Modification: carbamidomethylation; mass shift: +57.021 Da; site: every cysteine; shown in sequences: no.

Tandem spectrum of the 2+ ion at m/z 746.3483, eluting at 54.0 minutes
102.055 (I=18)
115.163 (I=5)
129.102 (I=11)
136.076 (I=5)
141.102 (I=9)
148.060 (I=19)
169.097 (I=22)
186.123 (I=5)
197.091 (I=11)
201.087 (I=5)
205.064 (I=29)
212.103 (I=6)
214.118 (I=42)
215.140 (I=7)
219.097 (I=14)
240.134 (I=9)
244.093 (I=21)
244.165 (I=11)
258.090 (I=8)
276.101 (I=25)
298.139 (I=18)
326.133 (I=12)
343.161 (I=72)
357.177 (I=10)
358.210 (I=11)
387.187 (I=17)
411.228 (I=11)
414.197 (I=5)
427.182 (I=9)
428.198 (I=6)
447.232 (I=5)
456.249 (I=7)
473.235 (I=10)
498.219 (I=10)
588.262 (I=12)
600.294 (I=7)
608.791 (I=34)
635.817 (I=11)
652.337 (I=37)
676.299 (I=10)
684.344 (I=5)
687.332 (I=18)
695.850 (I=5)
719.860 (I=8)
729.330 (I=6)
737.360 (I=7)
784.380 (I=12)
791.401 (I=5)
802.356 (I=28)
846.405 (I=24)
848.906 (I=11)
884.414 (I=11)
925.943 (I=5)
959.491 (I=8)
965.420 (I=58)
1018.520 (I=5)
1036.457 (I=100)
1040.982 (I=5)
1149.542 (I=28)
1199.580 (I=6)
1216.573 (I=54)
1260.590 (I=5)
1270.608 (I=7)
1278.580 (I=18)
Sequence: VNEIAYDVDDNPK
Estimated probability: 99%
Calculated monoisotopic mass: 1490.6889 Da | Backbone bonds with an ion: 10 of 12 | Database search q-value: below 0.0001 | Order taken from the database: V1-N2, P12-K13
Ions assigned: y9 at 1036.457, b3 at 343.161, y8 at 965.420, b2 at 214.118, y10 at 1149.542, y7 at 802.356, int. NE at 244.093, y11 at 1278.580, immonium E at 102.055, y6 at 687.332, y5 at 588.262, b3-NH3 at 326.133, y3 at 358.210, y2 at 244.165, y1-H2O at 129.102, b2-NH3 at 197.091, y4 at 473.235, int. NEI at 357.177, b4 at 456.249, int. NP at 212.103, a2 at 186.123, immonium Y at 136.076
Another precursor seems to contribute: M[Oxidation]GAPCIGINDSGGAR (2+, m/z 746.34): b2 at 205.064, b3 at 276.101, y5 at 447.232, y7 at 676.299, y9 at 846.405, y10 at 959.491, y12 at 1216.573

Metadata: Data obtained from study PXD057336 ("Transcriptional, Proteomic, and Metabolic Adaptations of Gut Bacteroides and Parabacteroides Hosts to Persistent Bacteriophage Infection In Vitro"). The digestion used trypsin. Acquisition: HCD on Orbitrap Exploris 480.